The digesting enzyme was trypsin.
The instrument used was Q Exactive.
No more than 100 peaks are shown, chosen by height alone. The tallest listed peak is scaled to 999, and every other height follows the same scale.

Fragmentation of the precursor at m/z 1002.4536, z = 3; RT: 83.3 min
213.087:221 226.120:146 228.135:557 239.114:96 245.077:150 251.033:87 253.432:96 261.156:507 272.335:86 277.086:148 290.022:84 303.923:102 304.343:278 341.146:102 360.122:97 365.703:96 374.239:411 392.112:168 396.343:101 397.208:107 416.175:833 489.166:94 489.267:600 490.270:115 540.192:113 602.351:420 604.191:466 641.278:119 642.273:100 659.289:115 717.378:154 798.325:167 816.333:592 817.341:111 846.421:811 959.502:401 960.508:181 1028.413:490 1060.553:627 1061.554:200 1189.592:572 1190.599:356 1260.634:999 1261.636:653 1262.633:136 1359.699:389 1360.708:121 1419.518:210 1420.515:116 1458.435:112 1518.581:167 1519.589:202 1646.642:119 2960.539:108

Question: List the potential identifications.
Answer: FMHPESSPDM[Oxidation]EDVQVAETIEDIDLNK, 99%

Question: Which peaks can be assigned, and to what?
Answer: y2 = 261.16, y3 = 374.24, y4 = 489.27, y5 = 602.35, y6 = 717.38, y7 = 846.42, y8 = 959.50, y9 = 1060.55, y10 = 1189.59, y11 = 1260.63, y12 = 1359.70, b3 = 416.18, b5 = 642.27, b7 = 816.33, b9 = 1028.41, b12 = 1419.52, b13 = 1518.58, b14 = 1646.64, b7-18 = 798.33, internal PD = 213.09, internal VQ = 228.14, internal ED = 245.08, internal M[Oxidation]E = 277.09, internal PDM[Oxidation] = 360.12, internal DM[Oxidation]E = 392.11, internal PDM[Oxidation]E = 489.17, internal PDM[Oxidation]ED = 604.19, y4 isotope = 490.27, b7 isotope = 817.34, y8 isotope = 960.51, y9 isotope = 1061.55, y10 isotope = 1190.60, y11 isotope = 1261.64, y11 2nd isotope = 1262.63, y12 isotope = 1360.71, b12 isotope = 1420.52, b13 isotope = 1519.59

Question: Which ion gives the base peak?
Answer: The peak at m/z 1260.634 is y11: the last 11 residues (AETIEDIDLNK), charge 1+.